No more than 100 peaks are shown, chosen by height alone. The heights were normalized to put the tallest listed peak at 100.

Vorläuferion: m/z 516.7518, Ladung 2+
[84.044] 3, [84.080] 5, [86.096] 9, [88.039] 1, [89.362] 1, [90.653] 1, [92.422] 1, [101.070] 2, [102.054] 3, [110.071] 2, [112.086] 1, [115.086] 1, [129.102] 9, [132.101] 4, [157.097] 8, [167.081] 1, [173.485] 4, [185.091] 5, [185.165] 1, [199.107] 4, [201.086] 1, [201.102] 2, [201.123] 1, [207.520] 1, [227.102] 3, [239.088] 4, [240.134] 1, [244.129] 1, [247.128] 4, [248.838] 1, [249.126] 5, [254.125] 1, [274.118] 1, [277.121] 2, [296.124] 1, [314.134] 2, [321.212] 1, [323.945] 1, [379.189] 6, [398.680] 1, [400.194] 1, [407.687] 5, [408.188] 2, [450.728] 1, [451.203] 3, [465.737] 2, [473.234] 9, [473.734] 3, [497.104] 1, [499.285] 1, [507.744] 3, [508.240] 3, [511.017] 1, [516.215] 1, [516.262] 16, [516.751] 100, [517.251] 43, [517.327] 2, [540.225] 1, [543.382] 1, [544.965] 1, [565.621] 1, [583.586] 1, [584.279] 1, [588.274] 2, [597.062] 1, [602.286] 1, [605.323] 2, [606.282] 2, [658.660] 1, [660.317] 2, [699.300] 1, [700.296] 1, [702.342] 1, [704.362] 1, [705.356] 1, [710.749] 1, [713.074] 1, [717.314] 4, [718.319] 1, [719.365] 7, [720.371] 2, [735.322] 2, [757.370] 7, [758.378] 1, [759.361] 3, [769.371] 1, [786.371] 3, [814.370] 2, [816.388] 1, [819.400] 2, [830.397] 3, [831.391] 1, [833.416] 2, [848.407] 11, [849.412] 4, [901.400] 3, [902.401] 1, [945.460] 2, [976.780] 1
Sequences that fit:
  SPENRTTDL (high)
Molecular formula: C41H69N13O18 | Calculated monoisotopic mass: 1031.4884 Da | Mass error: +0.7 ppm | Matched intensity: 66% | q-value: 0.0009 | Species: Homo sapiens | Observed mass: 1031.489 Da | Order taken from the database: none
Labelled peaks: imm(E-H2O) (84.044), imm(L/I) (86.096), imm(D) (88.039), imm(E) (102.054), imm(R-NH3) (112.086), y1 (132.101), a2 (157.097), b2-H2O (167.081), b2 (185.091), PE-CO internal (199.107), PE internal (227.102), y2 (247.128), b3-H2O (296.124), b3 (314.134), ENR internal (400.194), b8(2+) (451.203), y8(2+) (473.234), y8(2+) isotope (473.734), p-H2O(2+) (507.744), p-NH3(2+) (508.240), p(2+) (516.751), p(2+) isotope (517.251), b5 (584.279), y5 (605.323), y6-NH3 (702.342), y6 (719.365), y6 isotope (720.371), a7 (758.378), b7 (786.371), y7-H2O (830.397), y7 (848.407), y7 isotope (849.412), b8 (901.400), b8 isotope (902.401), y8 (945.460)

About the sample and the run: Species: Homo sapiens. Recorded for this sample: run type: fraction series; strain: SK-N-MC expressing HLA-A*02:01; material: cells; health: Ewing sarcoma; treatment: interferon gamma; dose: 100 IU/mL; time: 24 h; extract: HLA class I peptides (bb7.2 immunoprecipitation); fraction: 10. The peptides under study were measured in the absence of a protease digestion step. Peptides were fragmented with HCD and the spectra were recorded on Orbitrap Fusion.